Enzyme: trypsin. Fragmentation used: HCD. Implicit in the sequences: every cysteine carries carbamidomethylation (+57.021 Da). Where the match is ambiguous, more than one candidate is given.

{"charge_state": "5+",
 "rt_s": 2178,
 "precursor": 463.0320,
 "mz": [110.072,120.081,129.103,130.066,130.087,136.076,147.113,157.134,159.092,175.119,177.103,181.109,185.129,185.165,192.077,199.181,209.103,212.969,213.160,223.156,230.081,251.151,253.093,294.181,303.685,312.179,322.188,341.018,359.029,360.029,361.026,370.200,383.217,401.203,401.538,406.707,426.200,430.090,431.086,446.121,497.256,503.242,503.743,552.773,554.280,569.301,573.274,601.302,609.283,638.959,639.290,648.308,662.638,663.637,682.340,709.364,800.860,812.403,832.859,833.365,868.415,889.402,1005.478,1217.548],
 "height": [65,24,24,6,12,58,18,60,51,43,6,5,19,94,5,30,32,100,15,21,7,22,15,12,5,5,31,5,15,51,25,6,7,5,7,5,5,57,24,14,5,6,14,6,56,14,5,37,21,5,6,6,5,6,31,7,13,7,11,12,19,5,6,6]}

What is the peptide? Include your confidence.
  VILAHIHYM[+15.9949]PDHWQGNAHR - 0.99

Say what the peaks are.
175.119 y_1, 312.179 y_2, 383.217 y_3, 497.256 y_4, 554.280 y_5, 682.340 y_6, 868.415 y_7, 1005.478 y_8, 503.242 y_8 2+, 1217.548 y_10, 609.283 y_10 2+, 832.859 y_13 2+, 889.402 y_14 2+, 638.959 y_15 3+, 662.638 y_16 3+, 213.160 b_2, 426.200 y_7-NH3 2+, 800.860 y_13-CH4SO 2+, 185.165 a_2, 322.188 int LAH, 110.072 Imm-H, 136.076 Imm-Y, 159.092 Imm-W, 639.290 y_15 3+ iso1, 833.365 y_13 2+ iso1

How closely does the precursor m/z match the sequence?
m/z (calc) = 463.0319; error = +0.3 ppm.

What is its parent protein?
Autophagy-related protein 9A (ATG9A, Q7Z3C6, Homo sapiens), residues 440 to 458 (other genes whose proteins hold it: 1).

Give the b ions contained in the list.
b2.

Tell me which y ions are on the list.
y1, y2, y3, y4, y5, y6, y7, y8, y10, y13, y14, y15 and y16.